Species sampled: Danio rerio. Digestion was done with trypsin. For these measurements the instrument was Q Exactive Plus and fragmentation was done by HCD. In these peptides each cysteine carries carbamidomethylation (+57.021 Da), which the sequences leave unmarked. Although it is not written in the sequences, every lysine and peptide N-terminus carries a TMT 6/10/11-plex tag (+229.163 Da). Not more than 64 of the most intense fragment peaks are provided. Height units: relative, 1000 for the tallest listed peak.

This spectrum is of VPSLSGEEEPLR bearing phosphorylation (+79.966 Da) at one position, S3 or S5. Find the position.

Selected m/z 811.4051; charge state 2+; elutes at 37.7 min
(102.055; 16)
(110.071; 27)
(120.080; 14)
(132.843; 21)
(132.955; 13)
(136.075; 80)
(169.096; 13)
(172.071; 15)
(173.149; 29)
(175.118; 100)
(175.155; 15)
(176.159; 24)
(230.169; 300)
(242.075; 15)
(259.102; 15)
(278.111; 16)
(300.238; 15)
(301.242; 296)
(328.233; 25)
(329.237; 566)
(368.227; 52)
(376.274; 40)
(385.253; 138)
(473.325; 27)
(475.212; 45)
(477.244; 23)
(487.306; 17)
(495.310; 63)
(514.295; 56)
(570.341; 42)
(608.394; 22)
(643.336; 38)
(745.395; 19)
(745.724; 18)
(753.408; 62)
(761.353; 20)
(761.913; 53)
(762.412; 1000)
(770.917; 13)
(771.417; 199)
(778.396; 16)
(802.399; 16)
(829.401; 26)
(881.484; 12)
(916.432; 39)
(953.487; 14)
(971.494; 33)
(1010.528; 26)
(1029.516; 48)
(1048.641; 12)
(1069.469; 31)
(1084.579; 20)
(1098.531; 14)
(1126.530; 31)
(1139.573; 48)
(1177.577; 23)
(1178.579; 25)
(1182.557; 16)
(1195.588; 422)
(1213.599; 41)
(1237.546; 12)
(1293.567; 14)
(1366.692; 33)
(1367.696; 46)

The peptide is VPS[+79.9663]LSGEEEPLR, with the modification on S3. S3 fits y8 at 916.432 and y9 at 1029.516; the alternative, S5, fails to.

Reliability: 99%
Fragment ions: imm(E) (102.055) | y1 (175.118) | tag ion (230.169) | a1 (301.242) | b1 (329.237) | y3-NH3 (368.227) | y3 (385.253) | b3-H3PO4 (495.310) | y4 (514.295) | b4-H3PO4 (608.394) | y5 (643.336) | p-H3PO4++ (762.412) | p-H2O++ (802.399) | y7 (829.401) | b7-H3PO4 (881.484) | y8 (916.432) | b8-H3PO4 (1010.528) | y9 (1029.516) | y10-H3PO4 (1098.531) | b9-H3PO4 (1139.573) | y11-H3PO4 (1195.588) | b9 (1237.546) | y11 (1293.567)